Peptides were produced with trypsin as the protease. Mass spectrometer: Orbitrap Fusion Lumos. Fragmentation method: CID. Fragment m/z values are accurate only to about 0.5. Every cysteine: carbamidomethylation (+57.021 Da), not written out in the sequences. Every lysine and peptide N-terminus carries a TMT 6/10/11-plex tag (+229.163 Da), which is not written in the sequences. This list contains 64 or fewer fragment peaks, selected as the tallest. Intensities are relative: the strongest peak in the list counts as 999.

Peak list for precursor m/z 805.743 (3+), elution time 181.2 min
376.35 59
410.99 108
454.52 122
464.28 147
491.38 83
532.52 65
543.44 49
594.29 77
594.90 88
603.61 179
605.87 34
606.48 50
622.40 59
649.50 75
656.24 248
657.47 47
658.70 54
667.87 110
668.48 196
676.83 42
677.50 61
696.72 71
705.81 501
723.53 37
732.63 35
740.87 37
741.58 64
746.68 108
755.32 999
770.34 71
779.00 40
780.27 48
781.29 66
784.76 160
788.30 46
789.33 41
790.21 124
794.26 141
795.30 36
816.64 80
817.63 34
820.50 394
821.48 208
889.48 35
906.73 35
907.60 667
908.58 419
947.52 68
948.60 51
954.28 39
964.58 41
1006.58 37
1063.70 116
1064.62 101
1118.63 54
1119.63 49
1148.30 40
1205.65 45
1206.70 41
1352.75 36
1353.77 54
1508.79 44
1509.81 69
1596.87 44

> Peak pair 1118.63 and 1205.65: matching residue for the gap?
Between the peaks lies a gap of 87.02, matching serine (S), for which the residue mass is 87.03.

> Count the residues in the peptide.
18 residues in total.

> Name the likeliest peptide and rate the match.
AEILCMGNSFGVSPTMDK (prob. 99%)

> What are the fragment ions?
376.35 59 y1
410.99 108 y5++
454.52 122 y6++
464.28 147 unknown
491.38 83 y2
532.52 65 y8++
543.44 49 b3
594.29 77 unknown
594.90 88 unknown
603.61 179 b9++
605.87 34 y9++
606.48 50 unknown
622.40 59 y3
649.50 75 y10++
656.24 248 unknown
657.47 47 unknown
658.70 54 unknown
667.87 110 b10-H2O++
668.48 196 unknown
676.83 42 b10++
677.50 61 unknown
696.72 71 unknown
705.81 501 b11++
723.53 37 y4
732.63 35 unknown
740.87 37 unknown
741.58 64 unknown
746.68 108 unknown
755.32 999 b12++
770.34 71 unknown
779.00 40 unknown
780.27 48 unknown
781.29 66 unknown
784.76 160 unknown
788.30 46 unknown
789.33 41 unknown
790.21 124 unknown
794.26 141 unknown
795.30 36 unknown
816.64 80 b5
817.63 34 b5 isotope
820.50 394 y5
821.48 208 y5 isotope
889.48 35 unknown
906.73 35 unknown
907.60 667 y6
908.58 419 y6 isotope
947.52 68 b6
948.60 51 b6 isotope
954.28 39 unknown
964.58 41 unknown
1006.58 37 y7
1063.70 116 y8
1064.62 101 unknown
1118.63 54 b8
1119.63 49 unknown
1148.30 40 unknown
1205.65 45 b9
1206.70 41 b9 isotope
1352.75 36 b10
1353.77 54 unknown
1508.79 44 b12
1509.81 69 unknown
1596.87 44 unknown

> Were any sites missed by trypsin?
No, none.

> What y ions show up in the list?
y1, y2, y3, y4, y5, y6, y7, y8, y9 and y10.

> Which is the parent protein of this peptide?
Rap guanine nucleotide exchange factor 2 (RAPGEF2, Q9Y4G8), residues 190 to 207.

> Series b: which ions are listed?
b3, b5, b6, b8, b9, b10, b11 and b12.